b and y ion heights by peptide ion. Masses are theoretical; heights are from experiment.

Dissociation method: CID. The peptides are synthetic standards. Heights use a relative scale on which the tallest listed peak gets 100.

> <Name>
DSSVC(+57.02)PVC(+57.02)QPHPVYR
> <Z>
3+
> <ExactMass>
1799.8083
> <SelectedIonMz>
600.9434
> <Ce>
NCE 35
175.119:1 <y1>
203.066:1 <b2>
219.129:1 <y3++>
290.098:1 <b3>
336.185:1 <y5++>
338.182:1 <y2>
384.711:1 <y6++>
389.167:5 <b4>
437.251:1 <y3>
448.741:1 <y7++>
528.756:5 <y8++>
534.303:6 <y4>
549.197:7 <b5>
578.290:2 <y9++>
626.816:62 <y10++>
634.263:1 <b11++>
646.250:1 <b6>
671.362:1 <y5>
706.832:100 <y11++>
732.324:1 <b13++>
745.319:1 <b7>
756.366:8 <y12++>
768.415:1 <y6>
799.882:5 <y13++>
813.856:1 <b14++>
843.398:1 <y14++>
896.474:1 <y7>
905.349:1 <b8>
1033.408:1 <b9>
1056.504:1 <y8>
1130.460:1 <b10>
1155.573:1 <y9>
1252.625:1 <y10>

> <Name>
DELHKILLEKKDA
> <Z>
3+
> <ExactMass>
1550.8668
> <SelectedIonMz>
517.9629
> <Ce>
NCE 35
167.092:1 <y3++>
205.082:6 <y2>
231.140:3 <y4++>
245.077:46 <b2>
248.114:3 <b4++>
295.661:3 <y5++>
312.161:3 <b5++>
333.177:17 <y3>
358.161:7 <b3>
368.703:21 <b6++>
408.745:35 <y7++>
425.245:32 <b7++>
461.272:41 <y4>
465.287:30 <y8++>
481.787:17 <b8++>
529.334:26 <y9++>
546.308:10 <b9++>
590.314:52 <y5>
597.864:100 <y10++>
610.356:15 <b10++>
623.315:19 <b5>
654.406:92 <y11++>
674.403:31 <b11++>
703.398:64 <y6>
731.917:23 <b12++>
736.399:27 <b6>
816.483:29 <y7>
849.483:15 <b7>
929.567:12 <y8>
962.567:3 <b8>
1057.662:4 <y9>
1091.609:3 <b9>
1194.720:1 <y10>
1219.704:1 <b10>

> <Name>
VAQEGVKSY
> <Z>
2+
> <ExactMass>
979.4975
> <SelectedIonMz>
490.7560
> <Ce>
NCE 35
171.113:7 <b2>
182.081:10 <y1>
248.642:1 <y4++>
269.113:23 <y2>
277.153:1 <y5++>
299.171:11 <b3>
397.208:100 <y3>
400.219:8 <b8++>
405.703:54 <y7++>
428.214:15 <b4>
441.222:6 <y8++>
485.235:1 <b5>
496.277:7 <y4>
553.298:37 <y5>
584.304:26 <b6>
682.341:33 <y6>
712.399:16 <b7>
799.431:19 <b8>
810.399:18 <y7>
881.436:8 <y8>

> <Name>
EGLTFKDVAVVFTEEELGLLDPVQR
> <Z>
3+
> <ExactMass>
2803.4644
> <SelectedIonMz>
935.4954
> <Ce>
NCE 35
300.155:2 <b3>
303.178:2 <y2>
364.208:1 <y6++>
396.200:1 <b7++>
401.203:2 <b4>
402.246:2 <y3>
445.735:1 <b8++>
449.261:1 <y8++>
481.253:3 <b9++>
499.299:100 <y4>
530.787:2 <b10++>
548.271:2 <b5>
570.325:4 <y10++>
580.322:1 <b11++>
614.326:83 <y5>
676.366:3 <b6>
699.367:5 <y12++>
704.380:1 <b13++>
727.410:42 <y6>
768.901:3 <b14++>
833.422:6 <b15++>
840.494:26 <y7>
872.959:5 <y15++>
890.462:12 <b8>
897.515:54 <y8>
897.943:54 <b16++>
922.494:6 <y16++>
961.499:8 <b9>
982.996:17 <b18++>
1007.546:4 <y18++>
1010.599:13 <y9>
1039.538:43 <b19++>
1060.567:21 <b10>
1065.060:3 <y19++>
1129.107:5 <y20++>
1139.642:5 <y10>
1159.636:13 <b11>
1202.120:14 <b22++>
1202.642:8 <y21++>
1253.165:10 <y22++>
1268.684:43 <y11>
1306.704:7 <b12>
1309.707:5 <y23++>
1338.218:1 <y24++>
1397.727:3 <y12>
1407.752:6 <b13>
1498.775:1 <y13>
1536.794:2 <b14>
1645.843:1 <y14>
1665.837:1 <b15>
1794.880:1 <b16>
1964.985:1 <b18>

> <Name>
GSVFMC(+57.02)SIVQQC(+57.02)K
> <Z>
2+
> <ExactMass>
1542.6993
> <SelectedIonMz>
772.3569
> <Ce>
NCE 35
244.129:2 <b3>
307.143:9 <y2>
388.210:1 <y6++>
391.198:5 <b4>
431.726:1 <y7++>
435.202:17 <y3>
522.238:6 <b5>
563.261:44 <y4>
577.262:4 <y9++>
650.796:26 <y10++>
662.329:42 <y5>
682.269:11 <b6>
700.330:8 <y11++>
743.846:100 <y12++>
775.413:1 <y6>
862.445:19 <y7>
882.385:13 <b8>
981.453:19 <b9>
1022.476:35 <y8>
1109.512:23 <b10>
1153.516:25 <y9>
1237.570:15 <b11>
1300.585:8 <y10>
1397.601:11 <b12>
1399.653:1 <y11>

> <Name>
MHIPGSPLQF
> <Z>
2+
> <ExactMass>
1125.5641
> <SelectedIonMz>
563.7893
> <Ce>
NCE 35
166.086:10 <y1>
269.107:8 <b2>
294.145:9 <y2>
312.152:1 <b6++>
360.679:9 <b7++>
382.191:31 <b3>
407.229:5 <y3>
417.221:16 <b8++>
479.243:2 <b4>
481.250:100 <b9++>
498.269:3 <y9++>
504.282:21 <y4>
536.265:13 <b5>
591.314:2 <y5>
623.297:23 <b6>
648.335:1 <y6>
720.350:2 <b7>
745.388:27 <y7>
833.434:23 <b8>
858.472:2 <y8>
961.492:39 <b9>
995.531:1 <y9>

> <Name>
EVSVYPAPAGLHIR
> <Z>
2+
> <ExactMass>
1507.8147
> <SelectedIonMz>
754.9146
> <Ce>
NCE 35
229.118:1 <b2>
288.203:1 <y2>
316.150:1 <b3>
382.232:1 <y7++>
415.219:2 <b4>
417.751:2 <y8++>
425.262:4 <y3>
466.277:6 <y9++>
538.346:1 <y4>
547.809:12 <y10++>
578.282:13 <b5>
595.367:4 <y5>
597.343:2 <y11++>
611.317:1 <b12++>
640.859:15 <y12++>
666.405:4 <y6>
667.859:4 <b13++>
675.335:9 <b6>
690.393:9 <y13++>
746.372:31 <b7>
763.457:18 <y7>
834.494:8 <y8>
914.462:5 <b9>
931.547:100 <y9>
1084.567:2 <b11>
1094.611:27 <y10>
1193.679:4 <y11>
1221.626:1 <b12>
1280.711:7 <y12>
1334.710:3 <b13>
1379.779:1 <y13>

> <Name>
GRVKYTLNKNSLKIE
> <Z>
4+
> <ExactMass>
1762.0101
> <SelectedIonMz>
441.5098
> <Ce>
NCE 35
195.123:1 <y3++>
235.806:1 <b6+++>
251.665:1 <y4++>
273.501:1 <b7+++>
277.836:1 <y7+++>
302.682:1 <b5++>
311.515:1 <b8+++>
315.850:2 <y8+++>
352.203:3 <y6++>
353.206:4 <b6++>
353.545:4 <y9+++>
354.214:4 <b9+++>
387.228:37 <y10+++>
389.239:15 <y3>
409.748:13 <b7++>
416.250:3 <y7++>
441.293:5 <b4>
441.582:5 <y11+++>
458.933:5 <b12+++>
466.769:4 <b8++>
484.280:2 <y12+++>
502.324:31 <y4>
529.814:23 <y9++>
530.817:100 <b9++>
569.337:1 <y14+++>
580.338:25 <y10++>
587.838:3 <b10++>
589.356:23 <y5>
604.357:4 <b5>
631.354:1 <b11++>
661.869:7 <y11++>
687.896:5 <b12++>
703.398:8 <y6>
705.404:2 <b6>
725.917:1 <y12++>
751.944:2 <b13++>
775.451:1 <y13++>
818.488:2 <b7>
831.493:1 <y7>
853.502:1 <y14++>
932.531:2 <b8>
945.536:1 <y8>
1058.620:1 <y9>
1060.626:1 <b9>
1159.668:1 <y10>
1174.669:1 <b10>
1322.731:1 <y11>